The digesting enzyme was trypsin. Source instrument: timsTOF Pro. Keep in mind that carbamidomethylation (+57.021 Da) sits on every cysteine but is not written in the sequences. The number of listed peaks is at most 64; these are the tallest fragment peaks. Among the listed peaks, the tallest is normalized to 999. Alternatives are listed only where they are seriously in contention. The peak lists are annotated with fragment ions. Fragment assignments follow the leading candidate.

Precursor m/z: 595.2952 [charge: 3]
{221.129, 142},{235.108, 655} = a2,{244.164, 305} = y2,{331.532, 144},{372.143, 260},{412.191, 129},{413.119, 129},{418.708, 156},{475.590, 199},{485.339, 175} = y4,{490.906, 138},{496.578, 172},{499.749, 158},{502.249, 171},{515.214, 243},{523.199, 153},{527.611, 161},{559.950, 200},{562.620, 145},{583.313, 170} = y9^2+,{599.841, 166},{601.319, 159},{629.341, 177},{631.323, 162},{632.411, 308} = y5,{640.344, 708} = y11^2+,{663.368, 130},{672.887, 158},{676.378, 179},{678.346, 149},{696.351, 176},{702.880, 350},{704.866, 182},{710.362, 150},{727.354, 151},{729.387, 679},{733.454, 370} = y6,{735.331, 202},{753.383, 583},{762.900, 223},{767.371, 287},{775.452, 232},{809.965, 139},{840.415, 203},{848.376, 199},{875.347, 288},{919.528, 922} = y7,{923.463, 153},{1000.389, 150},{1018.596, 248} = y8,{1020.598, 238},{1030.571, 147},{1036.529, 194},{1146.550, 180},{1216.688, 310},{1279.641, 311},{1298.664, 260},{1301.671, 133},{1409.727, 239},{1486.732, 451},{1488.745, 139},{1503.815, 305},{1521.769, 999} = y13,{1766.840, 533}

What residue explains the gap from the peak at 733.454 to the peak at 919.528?
Delta = 186.074; match: tryptophan (W) (residue mass 186.079).

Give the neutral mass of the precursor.
Multiplying (m/z − 1.00728) by 3 gives a neutral mass of 1782.864 Da.

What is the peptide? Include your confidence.
DFNQGGM[Oxidation]VWTFKLPK
Reliability: very high
Alternatives: none close